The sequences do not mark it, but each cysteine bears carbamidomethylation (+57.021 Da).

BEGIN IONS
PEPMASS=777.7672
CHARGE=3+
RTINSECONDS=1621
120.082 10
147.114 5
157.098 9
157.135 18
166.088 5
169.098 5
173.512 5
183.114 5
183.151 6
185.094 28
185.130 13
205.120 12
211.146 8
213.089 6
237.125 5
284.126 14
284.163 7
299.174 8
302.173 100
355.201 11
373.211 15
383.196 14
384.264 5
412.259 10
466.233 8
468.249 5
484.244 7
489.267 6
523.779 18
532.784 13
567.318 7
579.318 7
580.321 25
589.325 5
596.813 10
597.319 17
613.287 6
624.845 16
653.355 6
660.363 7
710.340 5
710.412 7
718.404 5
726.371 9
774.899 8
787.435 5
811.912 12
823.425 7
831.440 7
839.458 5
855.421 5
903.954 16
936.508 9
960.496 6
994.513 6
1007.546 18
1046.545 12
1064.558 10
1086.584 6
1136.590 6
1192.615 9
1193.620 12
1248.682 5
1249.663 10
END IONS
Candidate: ALPDAVTIIEPKEEEPILAPSV
ID confidence: 0.90
Modified residues: none; Calculated mass: 2330.2621 Da; Matched intensity: 35%; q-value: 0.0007; Organism: Saccharomyces cerevisiae; Neutral mass: 2330.280 Da
Peak identities: 157.135: a2 | 185.130: b2 | 205.120: y2 | 284.126: int PDA | 284.163: y3-H2O | 302.173: y3 | 355.201: y4-H2O | 373.211: y4 | 383.196: int PDAV | 468.249: b5 | 484.244: int EPKE | 567.318: b6 | 613.287: int PKEEE | 710.340: int PKEEEP | 936.508: y9-H2O

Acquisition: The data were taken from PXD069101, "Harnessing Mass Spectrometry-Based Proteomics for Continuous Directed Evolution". The sample is from Saccharomyces cerevisiae. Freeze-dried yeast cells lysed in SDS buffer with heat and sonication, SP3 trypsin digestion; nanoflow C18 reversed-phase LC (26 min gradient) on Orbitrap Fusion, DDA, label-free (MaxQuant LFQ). The digesting enzyme was trypsin. Peptides were fragmented with HCD.